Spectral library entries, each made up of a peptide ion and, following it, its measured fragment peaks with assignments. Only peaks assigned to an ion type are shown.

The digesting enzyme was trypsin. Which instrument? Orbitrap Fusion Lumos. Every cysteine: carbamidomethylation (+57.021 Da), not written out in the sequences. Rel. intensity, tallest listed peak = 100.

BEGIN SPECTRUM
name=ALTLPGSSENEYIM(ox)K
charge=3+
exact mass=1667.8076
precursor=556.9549
(86.0969 66.6) imm(L/I)
(102.0533 27.1) imm(E)
(136.0736 17.0) imm(Y)
(147.1089 20.9) y1
(157.1373 25.2) a2
(185.1242 74.8) b2
(242.1123 18.5) internal-PGS
(268.1614 100.0) b3-H2O
(286.1794 79.3) b3
(294.1556 72.5) y2
(381.2517 82.9) b4-H2O
(399.2747 15.8) b4
(407.1591 18.4) internal-NEY
(407.2115 44.4) y6(2+)
(407.2354 68.2) y3
(458.1856 22.4) internal-PGSSE
(506.3072 17.3) y4-CH4SO
(570.2963 76.2) y4
(627.2988 16.2) y11-NH3(2+)
(699.3437 13.6) y5
(749.3880 22.0) y6-CH4SO
(813.3870 35.3) y6
(942.4265 15.5) y7
(1109.5096 14.3) y10-CH4SO
(1173.5371 20.4) y10
(1252.5684 18.3) y11-H2O
(1253.5238 28.8) y11-NH3
(1270.5765 83.2) y11
END SPECTRUM
Assignment confidence: very strong, 99%